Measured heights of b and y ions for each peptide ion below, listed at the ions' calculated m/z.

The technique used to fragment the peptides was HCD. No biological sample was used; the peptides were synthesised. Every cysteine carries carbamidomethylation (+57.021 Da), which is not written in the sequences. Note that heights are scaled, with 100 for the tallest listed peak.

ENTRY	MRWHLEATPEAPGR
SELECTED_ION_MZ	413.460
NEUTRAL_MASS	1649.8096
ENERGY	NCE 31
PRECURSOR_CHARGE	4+
M/Z	height %	label
1025.499	8	b8
924.451	5	b7
853.414	7	b6
724.371	8	b5
626.301	7	b10^2
611.287	22	b4
589.302	1	y11^2
561.779	4	b9^2
529.273	6	y5
520.772	1	y10^2
513.253	49	b8^2
464.230	2	y9^2
462.729	56	b7^2
427.211	41	b6^2
400.230	31	y4
362.689	12	b5^2
329.193	100	y3
313.666	3	y6^2
306.147	9	b4^2
288.149	2	b2
232.140	25	y2
200.619	2	y4^2
175.119	23	y1
165.100	39	y3^2
//

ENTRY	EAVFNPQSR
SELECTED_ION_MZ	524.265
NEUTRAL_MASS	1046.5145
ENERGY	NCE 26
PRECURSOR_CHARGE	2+
M/Z	height %	label
918.479	1	y8
847.442	22	y7
748.374	77	y6
601.305	53	y5
561.267	2	b5
487.262	100	y4
459.743	2	y8^2
447.224	2	b4
424.225	7	y7^2
390.210	2	y3
374.690	5	y6^2
301.156	4	y5^2
300.155	15	b3
262.151	5	y2
244.135	3	y4^2
201.087	27	b2
175.119	4	y1
//

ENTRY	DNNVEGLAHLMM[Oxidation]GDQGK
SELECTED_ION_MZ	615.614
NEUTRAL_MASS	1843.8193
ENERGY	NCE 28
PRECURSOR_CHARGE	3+
M/Z	height %	label
1103.497	3	y10
1032.460	7	y9
895.401	10	y8
808.382	27	y15^2
782.317	13	y7
751.361	32	y14^2
701.826	100	y13^2
651.277	6	y6
637.305	65	y12^2
608.794	7	y11^2
552.252	16	y10^2
516.734	16	y9^2
504.241	5	y5
443.188	13	b4
344.120	31	b3
332.193	12	y3
230.077	43	b2
204.134	5	y2
147.113	4	y1
//

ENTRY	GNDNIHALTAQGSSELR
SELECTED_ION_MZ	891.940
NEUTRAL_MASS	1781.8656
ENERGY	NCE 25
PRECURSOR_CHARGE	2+
M/Z	height %	label
1269.655	83	y12
1132.596	100	y11
1061.559	100	y10
948.474	100	y9
936.453	33	b9
847.427	50	y8
835.406	67	b8
806.408	17	y15^2
776.390	33	y7
748.894	50	y14^2
722.322	83	b7
651.284	83	b6
648.331	33	y6
635.331	100	y12^2
514.226	33	b5
401.142	33	b4
288.203	33	y2
//

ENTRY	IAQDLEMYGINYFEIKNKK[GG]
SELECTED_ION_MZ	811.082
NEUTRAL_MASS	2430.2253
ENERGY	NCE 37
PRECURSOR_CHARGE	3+
M/Z	height %	label
1630.859	11	y12
1467.795	25	y11
1297.690	43	y9
1183.647	32	y8
1020.584	55	y7
873.515	40	y6
815.933	13	y12^2
744.473	53	y5
734.401	11	y11^2
649.349	12	y9^2
631.389	100	y4
503.294	75	y3
428.214	27	b4
389.251	66	y2
313.187	20	b3
261.156	63	y1
185.128	49	b2
//

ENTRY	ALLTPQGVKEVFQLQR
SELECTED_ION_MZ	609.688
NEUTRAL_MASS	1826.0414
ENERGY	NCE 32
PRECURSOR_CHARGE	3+
M/Z	height %	label
1428.796	2	y12
1331.743	2	y11
1203.684	9	y10
1146.663	2	y9
1047.595	10	y8
919.500	10	y7
878.509	2	y15^2
821.967	34	y14^2
790.457	8	y6
765.425	39	y13^2
714.902	100	y12^2
706.401	7	b13^2
691.389	14	y5
666.375	5	y11^2
602.346	7	y10^2
544.320	7	y4
524.301	3	y8^2
416.262	6	y3
399.260	5	b4
303.178	3	y2
298.213	8	b3
185.128	28	b2
175.119	7	y1
//

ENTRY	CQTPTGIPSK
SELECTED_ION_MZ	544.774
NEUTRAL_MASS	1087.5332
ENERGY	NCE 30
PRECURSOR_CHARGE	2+
M/Z	height %	label
928.510	2	y9
855.403	13	b8
800.451	38	y8
758.350	7	b7
699.404	64	y7
602.351	5	y6
501.303	5	y5
444.282	1	y4
390.144	30	b3
350.205	7	y7^2
331.198	100	y3
289.096	43	b2
234.145	11	y2
147.113	15	y1
//

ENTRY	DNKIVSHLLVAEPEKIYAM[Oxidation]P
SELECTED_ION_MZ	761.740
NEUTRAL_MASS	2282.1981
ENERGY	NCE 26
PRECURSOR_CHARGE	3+
M/Z	height %	label
1319.732	20	b12
1164.561	24	y10
1119.652	14	b10
1084.593	76	y19^2
1020.584	10	b9
1011.057	43	b18^2
975.538	20	b17^2
964.481	73	y8
907.500	14	b8
894.007	12	b16^2
867.428	14	y7
794.416	12	b7
708.896	12	b13^2
660.370	100	b12^2
595.848	37	b11^2
570.325	10	b5
560.330	53	b10^2
510.795	59	b9^2
482.744	27	y8^2
454.253	47	b8^2
397.711	22	b7^2
263.106	24	y2
230.077	6	b2
116.071	88	y1
//

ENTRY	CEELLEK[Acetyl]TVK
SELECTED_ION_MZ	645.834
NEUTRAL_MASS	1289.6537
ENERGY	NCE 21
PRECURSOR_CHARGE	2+
M/Z	height %	label
1144.555	4	b9
1130.630	4	y9
1045.487	4	b8
1001.588	100	y8
944.439	10	b7
872.545	67	y7
774.334	11	b6
759.461	87	y6
532.207	55	b4
517.334	27	y4
419.123	70	b3
347.229	18	y3
290.081	79	b2
246.181	5	y2
147.113	22	y1
//

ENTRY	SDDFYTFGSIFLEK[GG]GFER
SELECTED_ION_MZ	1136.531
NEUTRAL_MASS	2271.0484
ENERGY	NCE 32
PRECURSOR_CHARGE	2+
M/Z	height %	label
1807.901	11	y14
1644.838	51	y13
1543.790	65	y12
1396.722	100	y11
1339.700	33	y10
1252.668	30	y9
1139.584	83	y8
992.516	30	y7
879.432	38	y6
750.389	28	y5
729.273	13	b6
628.225	7	b5
508.251	25	y4
465.162	28	b4
318.093	71	b3
304.162	7	y2
203.066	13	b2
175.119	13	y1
//

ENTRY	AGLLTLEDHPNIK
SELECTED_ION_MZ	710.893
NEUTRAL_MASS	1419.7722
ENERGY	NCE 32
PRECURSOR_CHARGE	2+
M/Z	height %	label
1274.674	3	b12
1179.637	23	y10
1161.590	9	b11
1066.553	100	y9
965.505	56	y8
950.494	7	b9
852.421	43	y7
813.435	2	b8
723.378	21	y6
675.375	6	y12^2
646.864	5	y11^2
637.841	2	b12^2
608.352	37	y5
590.322	31	y10^2
569.366	2	b6
533.780	19	y9^2
483.256	9	y8^2
471.293	85	y4
456.282	10	b5
374.240	7	y3
355.234	8	b4
260.197	8	y2
242.150	85	b3
147.113	11	y1
129.066	2	b2
//

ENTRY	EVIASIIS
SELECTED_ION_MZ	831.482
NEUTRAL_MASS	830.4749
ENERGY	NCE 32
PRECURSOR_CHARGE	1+
M/Z	height %	label
613.356	17	b6
500.271	63	b5
413.239	46	b4
342.202	100	b3
229.118	88	b2
219.134	20	y2
//

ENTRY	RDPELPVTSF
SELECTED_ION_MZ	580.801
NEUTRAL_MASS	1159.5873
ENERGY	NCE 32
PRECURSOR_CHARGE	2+
M/Z	height %	label
995.516	7	b9
908.484	23	b8
807.436	52	b7
708.367	2	b6
611.315	100	b5
550.287	10	y5
498.231	23	b4
454.745	5	b8^2
354.687	16	b6^2
354.166	9	y3
306.161	3	b5^2
272.135	11	b2
253.118	39	y2
166.086	32	y1
//